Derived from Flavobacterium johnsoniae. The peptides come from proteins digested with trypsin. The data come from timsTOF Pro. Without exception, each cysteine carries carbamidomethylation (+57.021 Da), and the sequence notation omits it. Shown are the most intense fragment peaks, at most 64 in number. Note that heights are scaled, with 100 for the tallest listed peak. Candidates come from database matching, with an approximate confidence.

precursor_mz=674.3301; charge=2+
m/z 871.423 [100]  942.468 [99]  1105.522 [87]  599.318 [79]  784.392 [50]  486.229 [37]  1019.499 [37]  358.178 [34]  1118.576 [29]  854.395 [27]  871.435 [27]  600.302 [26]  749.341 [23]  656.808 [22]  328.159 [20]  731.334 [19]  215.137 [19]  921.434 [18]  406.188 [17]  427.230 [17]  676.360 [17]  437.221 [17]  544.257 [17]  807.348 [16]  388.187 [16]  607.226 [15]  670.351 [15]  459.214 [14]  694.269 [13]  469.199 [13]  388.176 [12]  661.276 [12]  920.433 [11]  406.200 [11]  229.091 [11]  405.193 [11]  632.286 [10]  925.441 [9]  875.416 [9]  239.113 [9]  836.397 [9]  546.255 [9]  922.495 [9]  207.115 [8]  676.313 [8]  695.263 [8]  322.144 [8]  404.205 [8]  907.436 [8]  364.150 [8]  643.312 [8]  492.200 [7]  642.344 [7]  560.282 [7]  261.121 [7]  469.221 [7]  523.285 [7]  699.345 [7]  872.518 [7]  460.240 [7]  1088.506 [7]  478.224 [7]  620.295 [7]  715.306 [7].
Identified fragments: y3 +TTH at 358.18, y4 +Q at 486.23, y5 +L at 599.32, y6 +A at 670.35, y7 +N at 784.39, y8 +S at 871.42, y9 +A at 942.47, y10 +Y at 1105.52, b3 +ELY at 406.20, b7 at 749.34, y2-H2O at 239.11, y4-NH3 at 469.20, y8-NH3 at 854.40, y9-NH3 at 925.44, y10-NH3 at 1088.51, y10-H2O(2+) at 544.26, b3-H2O at 388.19, b5-H2O at 546.26, b6-NH3 at 661.28, b7-H2O at 731.33, a2 at 215.14, int. NALQ at 427.23
Peptide candidates:
1) ELYASNALQTTH (99%)
Modified residues: none | Formula: C58H90N16O21 | Calculated monoisotopic mass: 1346.6466 Da | Backbone bonds with an ion: 8 of 11 | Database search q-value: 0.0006 | Neutral mass: 1346.646 Da